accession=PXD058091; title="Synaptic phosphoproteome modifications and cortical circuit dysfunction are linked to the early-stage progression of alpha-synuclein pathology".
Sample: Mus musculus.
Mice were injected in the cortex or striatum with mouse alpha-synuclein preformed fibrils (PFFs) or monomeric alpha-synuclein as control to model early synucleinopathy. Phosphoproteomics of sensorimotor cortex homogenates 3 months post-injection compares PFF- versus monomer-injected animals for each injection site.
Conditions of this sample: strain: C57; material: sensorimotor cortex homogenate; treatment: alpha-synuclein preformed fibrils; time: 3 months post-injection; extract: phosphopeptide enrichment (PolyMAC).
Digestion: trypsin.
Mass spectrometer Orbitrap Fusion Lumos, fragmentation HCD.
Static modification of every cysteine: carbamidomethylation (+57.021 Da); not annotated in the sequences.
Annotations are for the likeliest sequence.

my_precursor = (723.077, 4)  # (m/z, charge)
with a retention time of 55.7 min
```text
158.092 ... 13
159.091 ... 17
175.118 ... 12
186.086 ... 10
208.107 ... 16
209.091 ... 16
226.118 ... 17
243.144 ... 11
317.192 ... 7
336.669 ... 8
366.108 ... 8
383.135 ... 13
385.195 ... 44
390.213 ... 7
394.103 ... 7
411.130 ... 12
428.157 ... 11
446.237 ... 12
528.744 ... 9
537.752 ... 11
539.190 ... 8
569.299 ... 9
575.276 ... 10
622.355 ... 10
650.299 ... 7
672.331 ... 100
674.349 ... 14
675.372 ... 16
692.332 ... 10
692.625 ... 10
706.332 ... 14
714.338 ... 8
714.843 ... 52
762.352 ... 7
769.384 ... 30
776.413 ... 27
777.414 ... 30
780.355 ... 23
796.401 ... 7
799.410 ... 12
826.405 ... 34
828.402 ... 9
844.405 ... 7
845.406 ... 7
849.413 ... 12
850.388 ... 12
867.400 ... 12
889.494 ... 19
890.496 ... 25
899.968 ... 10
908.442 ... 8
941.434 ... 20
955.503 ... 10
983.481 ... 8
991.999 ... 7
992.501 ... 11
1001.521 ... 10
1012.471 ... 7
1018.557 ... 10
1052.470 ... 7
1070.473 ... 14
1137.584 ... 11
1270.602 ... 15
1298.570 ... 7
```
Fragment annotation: 175.118 (y1 +R), 317.192 (y3 +AA), 446.237 (y4 +E), 575.276 (y5 +E), 672.331 (y6 +P), 336.669 (y6²⁺), 769.384 (y7 +P), 385.195 (y7²⁺), 826.405 (y8 +G), 941.434 (y9 +D), 1070.473 (y10 +E), 1298.570 (y12 +PM), 243.144 (b2 +NK), 390.213 (b3 +F), 650.299 (b17³⁺), 158.092 (y1-NH3), 1052.470 (y10-H2O), 762.352 (y14-H2O²⁺), 226.118 (b2-NH3)
Proposed peptides: {"NKFGS(+79.97)ADNIAHLKDPMEDGPPEEAAR": "90%"}
Modifications: phosphorylation on S5
Formula: C119H186N35O45PS
Theoretical neutral mass: 2888.2800 Da
Bonds covered: 12 of 25
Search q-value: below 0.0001
Protein: Transmembrane and coiled-coil domains protein 2 (Tmcc2, Q80W04)
Location: 431-456
Taxon: Mus musculus